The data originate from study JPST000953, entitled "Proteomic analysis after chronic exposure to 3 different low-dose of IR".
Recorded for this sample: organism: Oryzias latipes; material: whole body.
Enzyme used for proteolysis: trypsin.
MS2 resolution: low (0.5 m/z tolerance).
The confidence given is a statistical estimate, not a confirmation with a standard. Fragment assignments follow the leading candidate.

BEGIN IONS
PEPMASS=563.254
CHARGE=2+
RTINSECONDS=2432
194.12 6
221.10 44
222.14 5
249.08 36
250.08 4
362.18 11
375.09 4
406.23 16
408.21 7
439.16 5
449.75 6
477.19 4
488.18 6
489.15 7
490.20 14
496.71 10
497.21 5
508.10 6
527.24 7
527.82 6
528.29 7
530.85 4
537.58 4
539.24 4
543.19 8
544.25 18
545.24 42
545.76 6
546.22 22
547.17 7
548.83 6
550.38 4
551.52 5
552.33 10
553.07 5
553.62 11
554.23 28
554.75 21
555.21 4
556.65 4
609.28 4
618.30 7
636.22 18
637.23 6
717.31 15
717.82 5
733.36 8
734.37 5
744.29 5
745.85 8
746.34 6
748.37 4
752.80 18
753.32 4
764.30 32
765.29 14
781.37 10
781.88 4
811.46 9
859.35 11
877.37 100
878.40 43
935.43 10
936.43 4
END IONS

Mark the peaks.
a2+ 221.10, b2+ 249.08, b3+ 362.18, y4-H2O+ 375.09, y9++ 439.16, b4+ 490.20, b10++ 496.71, y5+ 508.10, b5-NH3+ 544.25, precursor-H2O++ 554.23, b6+ 618.30, y7+ 636.22, y7+ M+1 637.23, b7+ 733.36, b7+ M+1 734.37, y8-H2O+ 746.34, y8+ 764.30, y8+ M+1 765.29, y9-H2O+ 859.35, y9+ 877.37, y9+ M+1 878.40, b9+ 935.43, b9+ M+1 936.43

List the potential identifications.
{"TFLKAGDSDGD": "99%"}

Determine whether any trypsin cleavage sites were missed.
Missed after K4; count 1.